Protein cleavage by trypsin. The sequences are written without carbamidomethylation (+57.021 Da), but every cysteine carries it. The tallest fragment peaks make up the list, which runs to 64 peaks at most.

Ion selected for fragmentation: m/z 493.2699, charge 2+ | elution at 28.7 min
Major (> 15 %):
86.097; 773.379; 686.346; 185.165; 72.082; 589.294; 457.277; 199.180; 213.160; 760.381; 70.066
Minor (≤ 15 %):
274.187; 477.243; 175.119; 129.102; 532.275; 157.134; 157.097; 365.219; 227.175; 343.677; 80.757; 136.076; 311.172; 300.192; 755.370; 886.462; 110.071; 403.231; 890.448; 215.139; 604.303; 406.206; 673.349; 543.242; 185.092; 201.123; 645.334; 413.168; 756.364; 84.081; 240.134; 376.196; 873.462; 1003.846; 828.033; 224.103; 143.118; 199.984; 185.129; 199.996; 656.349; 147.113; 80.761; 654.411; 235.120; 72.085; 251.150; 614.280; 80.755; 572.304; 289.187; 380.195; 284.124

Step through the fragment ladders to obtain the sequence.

Converting the precursor at m/z 493.2699 (2+) to neutral mass gives 984.525 Da.

y series (read from the C-terminus; start 19.018, water plus a proton):
y1 175.119: +156.101 = R
y2 274.187: +99.068 = V
y3 403.231: +129.044 = E
y4 532.275: +129.044 = E
y5 589.294: +57.019 = G
y6 686.346: +97.052 = P
y7 773.379: +87.033 = S
y8 886.462: +113.083 = L/I
From the final y ion to the full peptide (MH+): 99.07 = V

From the N-terminus, the b series, with one proton (1.007) as its origin:
b2 213.160: +212.153 = possibly L/I + V
b3 300.192: +87.032 = S

Spectrum assigned to VLSPGEEVR (calc. 984.524 Da). Note that the steps do not separate L from I.

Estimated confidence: 99%
Peak identities:
- immonium P, 70.066
- immonium V, 72.082
- immonium L/I, 86.097
- SP-CO internal, 157.097
- y1, 175.119
- SP internal, 185.092
- a2, 185.165
- LS internal, 201.123
- b2, 213.160
- y2, 274.187
- PGE internal, 284.124
- b3, 300.192
- y6 2+, 343.677
- y3, 403.231
- PGEE internal, 413.168
- y4, 532.275
- y5, 589.294
- y6, 686.346
- y7-H2O, 755.370
- y7, 773.379
- y8, 886.462